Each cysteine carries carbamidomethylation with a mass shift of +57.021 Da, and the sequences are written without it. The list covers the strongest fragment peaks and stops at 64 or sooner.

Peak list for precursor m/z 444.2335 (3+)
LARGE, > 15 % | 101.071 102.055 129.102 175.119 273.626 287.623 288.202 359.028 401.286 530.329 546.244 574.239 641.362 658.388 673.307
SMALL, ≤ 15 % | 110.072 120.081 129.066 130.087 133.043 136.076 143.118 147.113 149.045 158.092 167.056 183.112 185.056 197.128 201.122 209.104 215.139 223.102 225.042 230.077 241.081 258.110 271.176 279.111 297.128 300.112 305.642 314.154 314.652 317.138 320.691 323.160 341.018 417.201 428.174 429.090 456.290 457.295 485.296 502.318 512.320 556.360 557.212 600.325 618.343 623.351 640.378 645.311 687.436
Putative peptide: CRQEVQELLR [confident, 99%]
Elemental formula: C54H95N19O18S | Calculated mass: 1329.6823 Da | Precursor mass error: -2.7 ppm | Observed mass: 1329.679 Da | Residues the ladder does not order: C1-R2
Interpreted peaks: 574.239 is b4; 658.388 is y5; 175.119 is y1; 530.329 is y4; 641.362 is y5-NH3; 288.202 is y2; 401.286 is y3; 673.307 is b5; 546.244 is a4; 287.623 is b4++; 101.071 is Imm-Q; 102.055 is Imm-E; 317.138 is b2; 320.691 is y5-H2O++; 271.176 is y2-NH3; 512.320 is y4-H2O; 279.111 is b4-NH3++; 300.112 is b2-NH3; 158.092 is y1-NH3; 640.378 is y5-H2O; 258.110 is int QE; 557.212 is b4-NH3; 645.311 is a5; 223.102 is b3++; 417.201 is a3; 428.174 is b3-NH3; 133.043 is a1

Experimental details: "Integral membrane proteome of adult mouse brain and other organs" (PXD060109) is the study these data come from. The sample comes from Mus musculus. Recorded for this sample: genotype: wild type; material: intestine; extract: integral membrane fraction (carbonate-extracted); time: adult. The digesting enzyme was trypsin.